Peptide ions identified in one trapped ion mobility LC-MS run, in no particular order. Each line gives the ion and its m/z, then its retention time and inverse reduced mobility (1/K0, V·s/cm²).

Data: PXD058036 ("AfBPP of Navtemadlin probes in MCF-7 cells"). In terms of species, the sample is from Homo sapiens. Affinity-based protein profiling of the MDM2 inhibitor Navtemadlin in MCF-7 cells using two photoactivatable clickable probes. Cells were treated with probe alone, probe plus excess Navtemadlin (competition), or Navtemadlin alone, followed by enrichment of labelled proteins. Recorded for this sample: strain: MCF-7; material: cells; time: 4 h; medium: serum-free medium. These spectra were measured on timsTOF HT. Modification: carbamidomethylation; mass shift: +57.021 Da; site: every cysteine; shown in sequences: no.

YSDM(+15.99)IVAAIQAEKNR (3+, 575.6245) RT 9.7 min; 1/K0 = 0.871
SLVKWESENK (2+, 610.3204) RT 7.3 min; 1/K0 = 0.913
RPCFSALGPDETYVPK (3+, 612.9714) RT 9.7 min; 1/K0 = 0.894
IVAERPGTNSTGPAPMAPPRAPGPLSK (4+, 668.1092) RT 9.2 min; 1/K0 = 0.949
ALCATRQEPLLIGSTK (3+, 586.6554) RT 9.6 min; 1/K0 = 0.867
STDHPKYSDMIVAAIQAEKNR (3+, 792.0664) RT 13.9 min; 1/K0 = 1.037
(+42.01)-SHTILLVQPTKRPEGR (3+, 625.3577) RT 8.1 min; 1/K0 = 0.875
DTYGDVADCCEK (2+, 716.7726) RT 5.5 min; 1/K0 = 0.936
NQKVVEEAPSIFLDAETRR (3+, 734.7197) RT 12.1 min; 1/K0 = 0.977
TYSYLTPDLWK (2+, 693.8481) RT 16.0 min; 1/K0 = 0.939